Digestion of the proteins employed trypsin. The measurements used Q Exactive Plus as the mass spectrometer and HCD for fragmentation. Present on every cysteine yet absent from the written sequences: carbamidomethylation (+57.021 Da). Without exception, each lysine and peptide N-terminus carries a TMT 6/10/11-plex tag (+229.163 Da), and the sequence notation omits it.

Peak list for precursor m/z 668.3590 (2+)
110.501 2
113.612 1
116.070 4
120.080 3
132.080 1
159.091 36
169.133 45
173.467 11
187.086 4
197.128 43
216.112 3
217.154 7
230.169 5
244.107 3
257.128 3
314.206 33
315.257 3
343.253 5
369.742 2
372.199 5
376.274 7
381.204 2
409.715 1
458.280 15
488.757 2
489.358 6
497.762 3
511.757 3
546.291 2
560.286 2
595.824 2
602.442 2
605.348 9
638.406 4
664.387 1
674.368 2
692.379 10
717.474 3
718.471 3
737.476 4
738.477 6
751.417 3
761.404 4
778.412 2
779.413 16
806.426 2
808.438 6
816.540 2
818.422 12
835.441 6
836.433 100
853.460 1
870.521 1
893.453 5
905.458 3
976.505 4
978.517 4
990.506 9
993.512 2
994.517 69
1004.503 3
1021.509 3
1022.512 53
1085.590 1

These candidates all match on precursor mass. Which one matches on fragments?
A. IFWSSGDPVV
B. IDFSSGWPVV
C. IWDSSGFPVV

Which one? B, IDFSSGWPVV. Matched b and y ion counts: 4 for A, 9 for B and 5 for C.

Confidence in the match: secure
Annotation: 120.080: imm(F); 159.091: imm(W); 169.133: internal-PV-28; 197.128: internal-PV; 216.112: internal-GW-28; 217.154: y2; 230.169: cleaved tag; 244.107: internal-GW; 314.206: y3; 315.257: a1; 343.253: b1; 458.280: b2; 605.348: b3; 664.387: a4; 674.368: b4-18; 692.379: b4; 751.417: a5; 761.404: b5-18; 779.413: b5; 808.438: a6; 818.422: b6-18; 836.433: b6; 994.517: a7; 1004.503: b7-18; 1022.512: b7